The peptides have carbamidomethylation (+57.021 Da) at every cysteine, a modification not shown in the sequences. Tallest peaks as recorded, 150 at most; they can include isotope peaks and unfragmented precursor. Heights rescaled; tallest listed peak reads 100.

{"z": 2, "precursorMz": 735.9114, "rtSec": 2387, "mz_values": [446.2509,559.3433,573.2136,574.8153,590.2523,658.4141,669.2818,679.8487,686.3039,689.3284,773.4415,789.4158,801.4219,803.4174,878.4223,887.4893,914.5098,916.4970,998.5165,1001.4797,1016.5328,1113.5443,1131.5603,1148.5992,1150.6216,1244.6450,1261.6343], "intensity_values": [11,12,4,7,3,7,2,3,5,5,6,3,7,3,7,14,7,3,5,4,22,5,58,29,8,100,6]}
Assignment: LILDENDVIEGLK 99%
Calculated mass: 1469.7977 Da
Mass error: +7.1 ppm
Backbone bonds with an ion: 7 of 12
Matched peaks:
ion	m/z
y11	1244.6450
y10	1131.5603
y9	1016.5328
y8	887.4893
y5	559.3433
y6	658.4141
y7	773.4415
y10-H2O	1113.5443
y9-H2O	998.5165

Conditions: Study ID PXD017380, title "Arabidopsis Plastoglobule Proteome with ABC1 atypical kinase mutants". Biological source: Arabidopsis thaliana. Sample details: strain: Col-0; time: 2.5 weeks growth; medium: soil, 16 hour photoperiod. Peptides were generated by digestion with trypsin. Acquisition instrument: Q Exactive.